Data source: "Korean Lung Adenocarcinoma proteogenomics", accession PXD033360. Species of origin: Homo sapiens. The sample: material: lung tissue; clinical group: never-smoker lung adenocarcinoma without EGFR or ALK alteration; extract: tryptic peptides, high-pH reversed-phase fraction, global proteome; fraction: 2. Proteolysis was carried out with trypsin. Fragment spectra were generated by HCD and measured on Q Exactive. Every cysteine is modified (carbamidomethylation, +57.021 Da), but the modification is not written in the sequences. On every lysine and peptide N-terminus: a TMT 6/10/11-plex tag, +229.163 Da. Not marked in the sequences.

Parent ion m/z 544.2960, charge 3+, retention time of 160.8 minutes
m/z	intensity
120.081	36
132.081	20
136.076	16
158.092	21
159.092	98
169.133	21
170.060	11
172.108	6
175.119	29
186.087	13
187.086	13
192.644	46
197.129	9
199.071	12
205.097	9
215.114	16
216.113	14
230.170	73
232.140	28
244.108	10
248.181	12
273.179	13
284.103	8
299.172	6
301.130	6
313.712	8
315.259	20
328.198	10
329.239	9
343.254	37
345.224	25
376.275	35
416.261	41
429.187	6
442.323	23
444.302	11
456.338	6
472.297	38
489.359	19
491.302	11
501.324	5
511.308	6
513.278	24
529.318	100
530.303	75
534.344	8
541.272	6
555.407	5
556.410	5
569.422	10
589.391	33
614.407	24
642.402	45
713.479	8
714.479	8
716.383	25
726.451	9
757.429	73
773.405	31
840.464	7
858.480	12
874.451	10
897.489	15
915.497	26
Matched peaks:
mz,ion
175.119,y1
232.140,y2
345.224,y3
416.261,y4
530.303,y5
716.383,y6
773.405,y7
874.451,y8
343.254,b1
472.297,b2
529.318,b3
642.402,b4
757.429,b5
858.480,b6
915.497,b7
158.092,y1-NH3
215.114,y2-NH3
328.198,y3-NH3
513.278,y5-NH3
511.308,b3-H2O
840.464,b6-H2O
897.489,b7-H2O
315.259,a1
444.302,a2
501.324,a3
614.407,a4
186.087,internal NA
216.113,internal GW-CO
244.108,internal GW
299.172,internal NAL
301.130,internal WN
429.187,internal GWNA
159.092,imm. W
230.170,cleaved tag
Plausible peptides: {"LEGLDTGWNALGR": 0.99}
Modified residues: only the fixed ones | Error: -1.0 ppm | Backbone bonds with an ion: 12 of 12 | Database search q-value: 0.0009 | Stretches of unproven order: none